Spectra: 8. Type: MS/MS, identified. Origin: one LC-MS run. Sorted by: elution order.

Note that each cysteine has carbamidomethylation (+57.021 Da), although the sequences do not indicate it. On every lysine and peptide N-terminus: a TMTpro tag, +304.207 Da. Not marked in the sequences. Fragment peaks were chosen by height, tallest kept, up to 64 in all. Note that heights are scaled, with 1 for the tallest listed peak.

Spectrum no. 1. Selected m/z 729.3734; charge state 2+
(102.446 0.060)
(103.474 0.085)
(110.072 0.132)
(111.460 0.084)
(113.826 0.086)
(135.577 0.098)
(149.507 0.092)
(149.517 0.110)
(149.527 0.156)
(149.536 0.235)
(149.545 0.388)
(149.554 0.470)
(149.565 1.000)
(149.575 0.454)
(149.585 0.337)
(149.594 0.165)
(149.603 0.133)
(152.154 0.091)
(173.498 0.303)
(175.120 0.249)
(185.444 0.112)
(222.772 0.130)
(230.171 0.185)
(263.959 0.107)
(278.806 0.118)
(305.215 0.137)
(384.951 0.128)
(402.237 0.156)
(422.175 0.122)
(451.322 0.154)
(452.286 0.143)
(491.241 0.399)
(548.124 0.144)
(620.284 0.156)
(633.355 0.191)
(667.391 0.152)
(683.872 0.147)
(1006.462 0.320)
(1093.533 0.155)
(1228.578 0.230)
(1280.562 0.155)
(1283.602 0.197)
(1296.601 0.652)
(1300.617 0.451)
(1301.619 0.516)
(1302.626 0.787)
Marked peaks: 175.12 is y1+, 491.24 is y4+, 620.28 is y5+, 1006.46 is y9+, 452.29 is b1+, 305.22 is whole tag
Top hit: FGVTEEGCVR (90%)
Bonds covered: 4 of 9

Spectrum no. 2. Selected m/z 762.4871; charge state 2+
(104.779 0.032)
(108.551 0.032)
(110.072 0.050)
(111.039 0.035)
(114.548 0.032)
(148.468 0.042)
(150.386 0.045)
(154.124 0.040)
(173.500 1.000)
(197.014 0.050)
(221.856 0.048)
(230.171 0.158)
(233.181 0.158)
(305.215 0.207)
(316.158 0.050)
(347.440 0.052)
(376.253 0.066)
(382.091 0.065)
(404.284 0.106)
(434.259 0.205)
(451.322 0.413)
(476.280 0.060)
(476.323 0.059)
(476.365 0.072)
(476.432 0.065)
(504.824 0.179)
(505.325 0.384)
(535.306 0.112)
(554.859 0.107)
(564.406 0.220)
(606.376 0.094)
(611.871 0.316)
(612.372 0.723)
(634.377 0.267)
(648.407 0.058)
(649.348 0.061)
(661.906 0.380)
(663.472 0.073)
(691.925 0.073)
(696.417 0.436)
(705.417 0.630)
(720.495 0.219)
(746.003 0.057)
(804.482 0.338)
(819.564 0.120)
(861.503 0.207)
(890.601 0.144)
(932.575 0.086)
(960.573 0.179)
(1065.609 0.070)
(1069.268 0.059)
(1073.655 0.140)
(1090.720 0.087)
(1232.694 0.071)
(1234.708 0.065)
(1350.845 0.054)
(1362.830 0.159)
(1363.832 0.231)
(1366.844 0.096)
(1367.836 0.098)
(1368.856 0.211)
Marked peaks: 451.32 is y1+, 564.41 is y2+, 663.47 is y3+, 720.50 is y4+, 890.60 is y6+, 1090.72 is y8+, 434.26 is b1+, 634.38 is b3+, 804.48 is b5+, 861.50 is b6+, 960.57 is b7+, 1073.66 is b8+, 606.38 is a3+, 932.58 is a7+, 305.22 is whole tag
Top hit: ESILGGVLK (99%)
Bonds covered: 6 of 8

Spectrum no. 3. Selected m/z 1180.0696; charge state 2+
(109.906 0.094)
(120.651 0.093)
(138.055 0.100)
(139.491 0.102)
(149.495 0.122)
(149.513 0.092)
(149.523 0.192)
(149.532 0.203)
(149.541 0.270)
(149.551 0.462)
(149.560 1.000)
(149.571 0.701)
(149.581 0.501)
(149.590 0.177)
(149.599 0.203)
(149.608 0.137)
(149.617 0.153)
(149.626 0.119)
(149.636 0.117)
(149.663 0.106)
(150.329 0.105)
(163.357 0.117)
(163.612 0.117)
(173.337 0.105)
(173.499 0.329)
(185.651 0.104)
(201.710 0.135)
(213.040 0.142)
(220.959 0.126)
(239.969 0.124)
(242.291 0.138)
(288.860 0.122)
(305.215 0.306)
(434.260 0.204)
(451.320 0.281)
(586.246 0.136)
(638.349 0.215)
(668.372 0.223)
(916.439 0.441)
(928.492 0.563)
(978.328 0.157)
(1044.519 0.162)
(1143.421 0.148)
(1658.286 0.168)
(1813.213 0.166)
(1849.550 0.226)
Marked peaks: 451.32 is y1+, 668.37 is y3+, 928.49 is y5+, 434.26 is b1+, 638.35 is b3+, 916.44 is b5+, 305.22 is whole tag
Top hit: EGFYDLSAEDPYGCK (90%)
Bonds covered: 6 of 14

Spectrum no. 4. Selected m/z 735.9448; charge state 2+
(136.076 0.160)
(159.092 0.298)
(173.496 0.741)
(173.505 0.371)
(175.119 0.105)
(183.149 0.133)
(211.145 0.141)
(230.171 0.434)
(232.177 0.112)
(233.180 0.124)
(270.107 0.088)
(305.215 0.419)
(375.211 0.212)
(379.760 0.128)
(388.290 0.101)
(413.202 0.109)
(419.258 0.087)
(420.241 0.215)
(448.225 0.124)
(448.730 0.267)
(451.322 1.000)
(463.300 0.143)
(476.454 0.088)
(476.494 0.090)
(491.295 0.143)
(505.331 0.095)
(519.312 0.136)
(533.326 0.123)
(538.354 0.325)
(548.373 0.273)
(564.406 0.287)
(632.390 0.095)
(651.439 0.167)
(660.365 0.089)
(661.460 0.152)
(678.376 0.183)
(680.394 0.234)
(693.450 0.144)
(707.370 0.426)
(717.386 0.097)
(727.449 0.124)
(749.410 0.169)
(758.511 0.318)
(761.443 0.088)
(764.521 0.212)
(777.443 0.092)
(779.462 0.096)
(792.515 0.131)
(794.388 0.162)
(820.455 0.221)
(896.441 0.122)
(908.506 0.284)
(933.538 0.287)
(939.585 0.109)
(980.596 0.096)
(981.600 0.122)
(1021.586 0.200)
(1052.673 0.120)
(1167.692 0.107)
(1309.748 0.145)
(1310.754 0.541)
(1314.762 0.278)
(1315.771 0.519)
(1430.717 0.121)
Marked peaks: 451.32 is y1+, 538.35 is y2+, 651.44 is y3+, 764.52 is y4+, 980.60 is y6+, 491.30 is b1+, 707.37 is b3+, 820.46 is b4+, 933.54 is b5+, 463.30 is a1+, 159.09 is immonium W, 305.22 is whole tag
Top hit: WTDLLSK (99%)
Bonds covered: 5 of 6

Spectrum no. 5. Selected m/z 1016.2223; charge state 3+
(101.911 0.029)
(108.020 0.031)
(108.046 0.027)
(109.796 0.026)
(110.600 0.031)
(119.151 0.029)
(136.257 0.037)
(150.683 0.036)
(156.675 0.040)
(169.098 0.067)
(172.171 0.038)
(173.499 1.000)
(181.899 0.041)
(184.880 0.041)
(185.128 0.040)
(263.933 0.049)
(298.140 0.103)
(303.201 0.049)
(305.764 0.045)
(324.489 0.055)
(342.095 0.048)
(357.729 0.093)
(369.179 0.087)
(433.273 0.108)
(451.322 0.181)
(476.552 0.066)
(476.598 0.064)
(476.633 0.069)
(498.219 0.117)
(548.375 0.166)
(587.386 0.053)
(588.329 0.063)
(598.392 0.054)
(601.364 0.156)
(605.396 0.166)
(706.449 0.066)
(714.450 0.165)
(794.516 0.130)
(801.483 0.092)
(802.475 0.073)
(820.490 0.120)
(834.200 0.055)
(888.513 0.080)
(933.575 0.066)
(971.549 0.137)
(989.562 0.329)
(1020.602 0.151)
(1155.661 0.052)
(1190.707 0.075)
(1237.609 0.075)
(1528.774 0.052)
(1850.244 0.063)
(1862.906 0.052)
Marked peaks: 451.32 is y1+, 548.38 is y2+, 605.40 is y3+, 303.20 is y3++, 706.45 is y4+, 820.49 is y5+, 933.58 is y6+, 1020.60 is y7+, 1190.71 is y9+, 433.27 is b2+, 601.36 is b4+, 714.45 is b5+, 801.48 is b6+, 888.51 is b7+, 989.56 is b8+, 587.39 is y3-H2O+, 802.48 is y5-H2O+, 971.55 is b8-H2O+, 169.10 is internal AP, 185.13 is internal AI, 298.14 is internal PAE, 369.18 is internal PAEA, 498.22 is internal PAEAE
Top hit: GAPAISSTPAEAELAGEGISINTGPK (99%)
Bonds covered: 14 of 25

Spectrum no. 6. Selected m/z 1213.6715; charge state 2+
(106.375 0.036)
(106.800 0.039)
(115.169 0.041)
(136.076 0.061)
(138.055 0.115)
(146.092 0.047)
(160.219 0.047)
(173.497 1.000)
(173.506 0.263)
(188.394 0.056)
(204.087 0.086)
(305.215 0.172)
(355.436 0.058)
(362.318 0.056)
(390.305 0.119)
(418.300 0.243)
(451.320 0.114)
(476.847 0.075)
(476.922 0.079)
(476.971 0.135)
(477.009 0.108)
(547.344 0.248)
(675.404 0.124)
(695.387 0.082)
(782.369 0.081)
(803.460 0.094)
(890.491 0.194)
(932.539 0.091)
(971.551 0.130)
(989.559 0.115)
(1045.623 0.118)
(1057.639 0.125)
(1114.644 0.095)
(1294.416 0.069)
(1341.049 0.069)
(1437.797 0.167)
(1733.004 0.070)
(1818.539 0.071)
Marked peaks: 695.39 is y3+, 1437.80 is y11+, 418.30 is b1+, 547.34 is b2+, 675.40 is b3+, 803.46 is b4+, 890.49 is b5+, 989.56 is b6+, 971.55 is b6-H2O+, 390.31 is a1+, 305.22 is whole tag
Top hit: LEQQSVPAAVFGSLKED (90%)
Bonds covered: 7 of 16

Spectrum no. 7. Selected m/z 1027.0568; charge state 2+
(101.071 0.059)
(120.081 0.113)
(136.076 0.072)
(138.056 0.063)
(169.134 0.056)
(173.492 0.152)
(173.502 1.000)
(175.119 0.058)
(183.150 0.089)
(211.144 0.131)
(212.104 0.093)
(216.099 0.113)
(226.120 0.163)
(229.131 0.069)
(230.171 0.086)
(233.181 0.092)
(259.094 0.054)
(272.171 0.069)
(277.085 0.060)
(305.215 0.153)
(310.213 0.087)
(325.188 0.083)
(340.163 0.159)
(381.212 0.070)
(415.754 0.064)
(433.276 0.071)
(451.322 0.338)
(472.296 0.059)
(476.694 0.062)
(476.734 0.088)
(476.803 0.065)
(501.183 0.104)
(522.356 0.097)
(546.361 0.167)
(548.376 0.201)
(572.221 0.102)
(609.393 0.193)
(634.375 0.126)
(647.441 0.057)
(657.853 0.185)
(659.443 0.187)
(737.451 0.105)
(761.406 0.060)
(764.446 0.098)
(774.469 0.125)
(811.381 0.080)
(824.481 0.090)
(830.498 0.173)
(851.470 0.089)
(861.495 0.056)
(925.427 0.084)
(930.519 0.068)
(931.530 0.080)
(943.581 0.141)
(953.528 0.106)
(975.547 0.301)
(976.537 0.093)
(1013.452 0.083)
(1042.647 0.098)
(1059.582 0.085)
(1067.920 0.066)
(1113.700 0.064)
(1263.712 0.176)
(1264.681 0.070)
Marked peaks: 451.32 is y1+, 522.36 is y2+, 433.28 is b1+, 546.36 is b2+, 659.44 is b3+, 774.47 is b4+, 101.07 is immonium Q, 305.22 is whole tag
Top hit: QLLDHMDSWTAK (90%)
Bonds covered: 6 of 11

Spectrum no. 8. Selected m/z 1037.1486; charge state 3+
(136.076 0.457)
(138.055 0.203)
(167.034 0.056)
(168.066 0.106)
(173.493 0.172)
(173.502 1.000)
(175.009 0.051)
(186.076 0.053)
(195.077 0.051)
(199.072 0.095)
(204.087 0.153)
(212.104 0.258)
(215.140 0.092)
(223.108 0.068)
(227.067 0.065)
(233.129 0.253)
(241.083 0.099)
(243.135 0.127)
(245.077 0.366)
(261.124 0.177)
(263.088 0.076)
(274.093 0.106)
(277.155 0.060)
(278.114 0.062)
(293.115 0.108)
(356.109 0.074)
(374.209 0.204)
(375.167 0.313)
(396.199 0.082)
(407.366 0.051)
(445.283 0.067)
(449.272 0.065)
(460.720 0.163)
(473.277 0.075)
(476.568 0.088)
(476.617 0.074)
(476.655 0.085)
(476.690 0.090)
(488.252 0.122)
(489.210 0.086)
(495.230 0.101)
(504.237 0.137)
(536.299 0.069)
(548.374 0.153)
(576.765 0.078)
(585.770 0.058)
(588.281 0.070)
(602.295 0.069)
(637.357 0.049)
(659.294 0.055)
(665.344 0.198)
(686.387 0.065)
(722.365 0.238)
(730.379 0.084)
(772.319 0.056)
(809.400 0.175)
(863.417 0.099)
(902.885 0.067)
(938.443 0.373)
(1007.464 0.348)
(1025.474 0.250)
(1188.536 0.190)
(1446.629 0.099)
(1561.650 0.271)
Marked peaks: 263.09 is y2+, 863.42 is y7+, 449.27 is b2+, 536.30 is b3+, 665.34 is b4+, 722.37 is b5+, 809.40 is b6+, 938.44 is b7+, 1025.47 is b8+, 1188.54 is b9+, 1446.63 is b11+, 1561.65 is b12+, 245.08 is y2-H2O+, 1007.46 is b8-H2O+, 374.21 is internal PYL, 375.17 is internal PNY, 473.28 is internal PYLV, 488.25 is internal PNYL, 489.21 is internal NPNY, 686.39 is internal PYLVVN, 730.38 is internal PNYLLE, 136.08 is immonium Y
Top hit: GSSEGSESYEEDPYLVVNPNYLLED (99%)
Bonds covered: 12 of 24

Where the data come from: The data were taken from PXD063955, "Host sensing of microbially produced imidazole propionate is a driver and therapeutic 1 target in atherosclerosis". Source organism: Mus musculus. Proteins were subjected to digestion with trypsin. MS2 spectra: HCD, acquired on Orbitrap Fusion.